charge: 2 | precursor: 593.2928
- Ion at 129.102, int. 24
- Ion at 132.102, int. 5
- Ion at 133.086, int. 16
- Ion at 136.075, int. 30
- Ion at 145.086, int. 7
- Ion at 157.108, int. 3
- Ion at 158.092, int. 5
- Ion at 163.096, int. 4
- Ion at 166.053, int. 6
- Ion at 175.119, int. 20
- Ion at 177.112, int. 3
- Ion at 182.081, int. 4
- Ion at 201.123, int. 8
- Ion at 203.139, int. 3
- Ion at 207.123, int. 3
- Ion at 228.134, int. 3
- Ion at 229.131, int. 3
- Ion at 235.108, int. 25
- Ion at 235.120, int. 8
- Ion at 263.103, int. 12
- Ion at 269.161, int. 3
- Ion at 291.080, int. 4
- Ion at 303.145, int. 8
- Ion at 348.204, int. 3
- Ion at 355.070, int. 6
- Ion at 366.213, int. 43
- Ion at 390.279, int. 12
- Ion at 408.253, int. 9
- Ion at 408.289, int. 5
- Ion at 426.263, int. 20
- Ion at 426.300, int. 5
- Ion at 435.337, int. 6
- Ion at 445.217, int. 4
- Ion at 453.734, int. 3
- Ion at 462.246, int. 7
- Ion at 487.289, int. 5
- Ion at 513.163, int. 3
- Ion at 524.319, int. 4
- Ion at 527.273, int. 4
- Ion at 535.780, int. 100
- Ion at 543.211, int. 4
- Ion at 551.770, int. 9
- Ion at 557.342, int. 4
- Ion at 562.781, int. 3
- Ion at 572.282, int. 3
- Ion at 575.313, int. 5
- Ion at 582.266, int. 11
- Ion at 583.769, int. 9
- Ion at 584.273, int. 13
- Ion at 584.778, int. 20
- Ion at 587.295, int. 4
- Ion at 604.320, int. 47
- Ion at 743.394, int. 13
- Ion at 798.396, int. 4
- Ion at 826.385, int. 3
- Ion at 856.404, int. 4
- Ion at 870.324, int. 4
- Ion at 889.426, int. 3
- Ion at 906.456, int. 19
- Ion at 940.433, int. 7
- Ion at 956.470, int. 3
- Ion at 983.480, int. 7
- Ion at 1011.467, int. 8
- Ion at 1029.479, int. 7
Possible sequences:
- DFYRPFNAR (confidence 0.99)
Mods: none | Elemental formula: C55H76N16O14 | Error: -1.4 ppm | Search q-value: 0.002 | Protein match: Carbohydrate sulfotransferase 15 (CHST15, Q7LFX5) | Location: 538-546 | Taxon: Homo sapiens | Measured neutral mass: 1184.571 Da
Annotated peaks:
136.08	Imm-Y
157.11	y1-H2O
158.09	y1-NH3
175.12	y1
229.13	y2-NH3
235.11	a2
263.10	b2
453.73	y7-NH3++
462.25	y7++
535.78	y8++
582.27	b4
584.78	precursor-NH3++
587.30	y5-NH3
604.32	y5
743.39	y6-NH3
798.40	a6
826.39	b6
906.46	y7-NH3
940.43	b7
1011.47	b8

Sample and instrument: Taxonomy: Homo sapiens. Sample details: strain: LP-1; material: cell line MHC class I immunopeptides; extract: 35% acetonitrile C18 elution. Peptides analyzed as is, no protease digest. Fragmentation: HCD; instrument: Q Exactive.